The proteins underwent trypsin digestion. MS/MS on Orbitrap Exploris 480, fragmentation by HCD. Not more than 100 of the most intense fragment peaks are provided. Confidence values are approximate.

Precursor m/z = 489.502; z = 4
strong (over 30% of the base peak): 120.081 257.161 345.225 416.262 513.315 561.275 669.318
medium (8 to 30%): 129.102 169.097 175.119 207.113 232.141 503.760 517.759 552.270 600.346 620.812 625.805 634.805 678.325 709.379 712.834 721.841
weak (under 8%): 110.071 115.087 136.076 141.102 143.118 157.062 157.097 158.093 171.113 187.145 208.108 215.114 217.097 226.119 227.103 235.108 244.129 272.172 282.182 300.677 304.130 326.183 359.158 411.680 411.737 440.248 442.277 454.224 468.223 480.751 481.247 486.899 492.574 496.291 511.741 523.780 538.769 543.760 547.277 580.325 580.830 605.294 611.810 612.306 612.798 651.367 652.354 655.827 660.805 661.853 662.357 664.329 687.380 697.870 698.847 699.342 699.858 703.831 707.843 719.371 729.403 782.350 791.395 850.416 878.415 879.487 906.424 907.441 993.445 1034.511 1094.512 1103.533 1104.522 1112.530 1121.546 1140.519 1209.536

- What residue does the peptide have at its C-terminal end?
  R (arginine).

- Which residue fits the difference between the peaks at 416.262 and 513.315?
  The step is 97.053; proline (P) has residue mass 97.053 and matches it.

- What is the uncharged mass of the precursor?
  1953.979 Da, obtained as 4 × (m/z − 1.00728).

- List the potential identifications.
  KDDCFGRLVSFSSPALGR - 0.99

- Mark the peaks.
  - Imm-F, 120.081
- int PA-CO, 141.102
- int LG-CO, 143.118
- y1-NH3, 158.093
- int PA, 169.097
- int LG, 171.113
- y1, 175.119
- int SF-CO, 207.113
- y2-NH3, 215.114
- int SF-H2O, 217.097
- b2-H2O, 226.119
- b2-NH3, 227.103
- y2, 232.141
- int SF, 235.108
- b2, 244.129
- y5 2+, 257.161
- int PAL, 282.182
- y6 2+, 300.677
- y3, 345.225
- b3, 359.158
- b7 2+, 411.680
- y4, 416.262
- b8 2+, 468.223
- y5-NH3, 496.291
- y5, 513.315
- b9 2+, 517.759
- b10-H2O 2+, 552.270
- b10 2+, 561.275
- y6, 600.346
- b11-H2O 2+, 625.805
- b11 2+, 634.805
- b12-H2O 2+, 669.318
- b12 2+, 678.325
- y7, 687.380
- b13-H2O 2+, 712.834
- b13 2+, 721.841
- b9, 1034.511
- b10-H2O, 1103.533
- b10-NH3, 1104.522
- b10, 1121.546

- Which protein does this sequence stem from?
  Glycosyl hydrolase family 109 protein 1 (Amuc_0017, B2UL75), residues 281 to 298.

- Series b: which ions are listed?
  b2, b3, b7, b8, b9, b10, b11, b12 and b13.

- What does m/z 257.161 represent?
  m/z 257.161 is labelled y5 2+, which refers to the last 5 residues (PALGR), charge 2+.